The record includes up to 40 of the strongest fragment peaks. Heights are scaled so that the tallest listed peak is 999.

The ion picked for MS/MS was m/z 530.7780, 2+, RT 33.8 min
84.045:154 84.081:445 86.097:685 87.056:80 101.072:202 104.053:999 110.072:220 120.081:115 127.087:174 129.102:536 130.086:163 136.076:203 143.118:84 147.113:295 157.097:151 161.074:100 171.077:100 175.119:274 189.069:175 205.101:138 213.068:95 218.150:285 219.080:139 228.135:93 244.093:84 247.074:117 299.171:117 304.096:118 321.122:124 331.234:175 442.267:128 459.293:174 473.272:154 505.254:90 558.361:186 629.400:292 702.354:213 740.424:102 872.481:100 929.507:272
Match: MGDQAVQLAK - secure, 99%
Modifications: none | Monoisotopic mass: 1059.5383 Da | Mass error: +3.0 ppm | Backbone bonds with an ion: 9 of 9 | Species: Dreissena polymorpha | Measured neutral mass: 1059.541 Da | Order not shown by the fragments: none
Interpreted peaks:
ion	m/z
Imm-Q-17	84.045
Imm-K-17	84.081
Imm-L/I	86.097
Imm-Q	101.072
Imm-M	104.053
y1-18	129.102
y1-17	130.086
y1	147.113
a2	161.074
b2	189.069
y2	218.150
VQ internal	228.135
DQ internal	244.093
QAV internal	299.171
b3	304.096
y3	331.234
y4-17	442.267
y4	459.293
y5	558.361
y6	629.400
y7-17	740.424
y8	872.481
y9	929.507

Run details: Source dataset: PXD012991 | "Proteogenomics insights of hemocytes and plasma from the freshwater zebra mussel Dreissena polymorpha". The sample comes from Dreissena polymorpha. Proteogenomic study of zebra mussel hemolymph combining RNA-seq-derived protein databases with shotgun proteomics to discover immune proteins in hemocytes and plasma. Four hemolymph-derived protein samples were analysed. The proteins had been digested by trypsin. Instrument of acquisition: Q Exactive.